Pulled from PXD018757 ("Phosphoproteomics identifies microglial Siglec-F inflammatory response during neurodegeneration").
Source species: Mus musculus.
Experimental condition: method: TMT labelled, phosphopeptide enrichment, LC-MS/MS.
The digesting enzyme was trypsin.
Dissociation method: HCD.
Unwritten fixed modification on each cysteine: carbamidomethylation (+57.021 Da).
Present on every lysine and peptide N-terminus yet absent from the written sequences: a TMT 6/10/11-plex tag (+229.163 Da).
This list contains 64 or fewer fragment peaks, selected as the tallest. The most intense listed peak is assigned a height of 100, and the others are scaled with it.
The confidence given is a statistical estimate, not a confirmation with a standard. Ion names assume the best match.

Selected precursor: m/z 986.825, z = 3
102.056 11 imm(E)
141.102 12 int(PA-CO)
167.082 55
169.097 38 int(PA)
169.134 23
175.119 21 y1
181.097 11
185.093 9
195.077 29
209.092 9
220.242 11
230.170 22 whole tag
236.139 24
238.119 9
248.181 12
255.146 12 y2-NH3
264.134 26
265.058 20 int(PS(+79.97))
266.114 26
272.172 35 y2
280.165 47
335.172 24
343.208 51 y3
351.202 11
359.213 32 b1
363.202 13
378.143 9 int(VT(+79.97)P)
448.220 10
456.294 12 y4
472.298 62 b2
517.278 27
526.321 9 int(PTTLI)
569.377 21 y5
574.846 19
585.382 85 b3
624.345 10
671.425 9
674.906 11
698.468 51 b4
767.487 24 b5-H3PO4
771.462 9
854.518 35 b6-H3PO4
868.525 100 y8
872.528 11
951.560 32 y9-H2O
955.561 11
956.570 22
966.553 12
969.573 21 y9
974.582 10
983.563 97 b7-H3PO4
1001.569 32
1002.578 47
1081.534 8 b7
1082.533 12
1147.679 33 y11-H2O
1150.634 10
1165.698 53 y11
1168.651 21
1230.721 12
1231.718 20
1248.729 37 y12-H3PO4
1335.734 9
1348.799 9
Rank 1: ELILS(+79.97)SEPS(+79.97)PAVT(+79.97)PVTPTTLIAPR
Conf.: 0.40
Not ruled out: ELILSS(+79.97)EPS(+79.97)PAVT(+79.97)PVTPTTLIAPR - 0.15; ELILSSEPS(+79.97)PAVT(+79.97)PVT(+79.97)PTTLIAPR - 0.05; another sequence or form - 0.40
Neutral mass: 2957.453 Da